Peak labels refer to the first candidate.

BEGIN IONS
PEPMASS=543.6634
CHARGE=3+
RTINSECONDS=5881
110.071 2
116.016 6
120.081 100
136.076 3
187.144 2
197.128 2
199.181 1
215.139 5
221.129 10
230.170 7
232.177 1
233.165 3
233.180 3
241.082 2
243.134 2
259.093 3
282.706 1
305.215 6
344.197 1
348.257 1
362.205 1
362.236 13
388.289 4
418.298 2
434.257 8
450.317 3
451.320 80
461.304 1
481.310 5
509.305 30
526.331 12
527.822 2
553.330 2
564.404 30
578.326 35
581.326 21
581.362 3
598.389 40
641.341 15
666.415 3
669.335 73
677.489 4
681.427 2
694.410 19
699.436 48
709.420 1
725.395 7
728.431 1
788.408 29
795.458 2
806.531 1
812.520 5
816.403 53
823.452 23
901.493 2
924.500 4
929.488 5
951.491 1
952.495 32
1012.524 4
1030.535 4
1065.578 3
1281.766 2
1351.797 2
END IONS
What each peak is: 120.081: imm F; 215.139: internal LE-CO; 241.082: internal EE-H2O; 243.134: internal LE; 259.093: internal EE; 282.706: y2++; 305.215: cleaved tag; 434.257: b1+; 451.320: y1+; 553.330: a2+; 564.404: y2+; 581.326: b2+; 666.415: a3+; 677.489: y3+; 694.410: b3+; 795.458: a4+; 806.531: y4+; 823.452: b4+; 924.500: a5+; 952.495: b5+; 1065.578: b6+
Peptide call: [TMTpro]-EFLEEIIK[TMTpro]
ID confidence: 0.50
Alternative assignments: [TMTpro]-EFLEELLK[TMTpro], probability 0.50
Leucine and isoleucine cannot be told apart here.
Measured neutral mass: 1627.968 Da
Likely interfering peptide: [TMTpro]-GFC[Carbamidomethyl]FITFK[TMTpro] (3+), giving 509.305: b2+; 598.389: y2+; 669.335: b3+; 699.436: y3+; 812.520: y4+; 816.403: b4+; 929.488: b5+; 1030.535: b6+

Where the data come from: Species of origin: Rattus norvegicus. The sample: material: hippocampus; time: young adult (8 weeks old at start); tmt mix: ethanol gavage and water gavage rats; fraction: 1. Cleavage enzyme: trypsin. Instrument: Q Exactive HF.